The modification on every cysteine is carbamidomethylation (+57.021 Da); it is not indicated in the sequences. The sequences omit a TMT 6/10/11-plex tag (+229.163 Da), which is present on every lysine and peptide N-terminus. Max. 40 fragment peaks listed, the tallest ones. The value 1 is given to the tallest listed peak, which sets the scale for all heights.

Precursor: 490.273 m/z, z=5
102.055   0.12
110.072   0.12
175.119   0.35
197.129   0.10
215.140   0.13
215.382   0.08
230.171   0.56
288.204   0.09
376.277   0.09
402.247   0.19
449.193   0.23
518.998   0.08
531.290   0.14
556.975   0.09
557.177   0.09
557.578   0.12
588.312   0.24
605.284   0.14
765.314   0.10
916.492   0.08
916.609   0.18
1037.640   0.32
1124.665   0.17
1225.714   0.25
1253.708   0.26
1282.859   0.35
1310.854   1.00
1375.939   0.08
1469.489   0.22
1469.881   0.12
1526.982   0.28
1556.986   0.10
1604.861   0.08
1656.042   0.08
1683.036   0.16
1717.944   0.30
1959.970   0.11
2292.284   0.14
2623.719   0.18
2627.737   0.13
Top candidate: KHTGAKPFQCGVCNR
Match confidence: probable
Modified residues: only the fixed ones; Elemental formula: C97[13C]12H178N29[15N]3O27S2; Calculated mass: 2446.3294 Da; Matched intensity: 40%; Bonds covered: 6 of 14; Protein match: Krueppel-like factor 5 (KLF5, Q13887); Measured neutral mass: 2446.329 Da
Marked peaks:
mz,ion
110.072,Imm-H
175.119,y1
230.171,tag ion
449.193,y3
518.998,b8³⁺
605.284,y5
765.314,y6
1282.859,a6
1310.854,b6
1683.036,b9

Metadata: Source organism: Homo sapiens. Proteins were cut into peptides with trypsin. Mass spectrometer: Q Exactive HF-X. These are deconvoluted peaks, so an ion of higher charge, the precursor included, can appear at its 1+ m/z.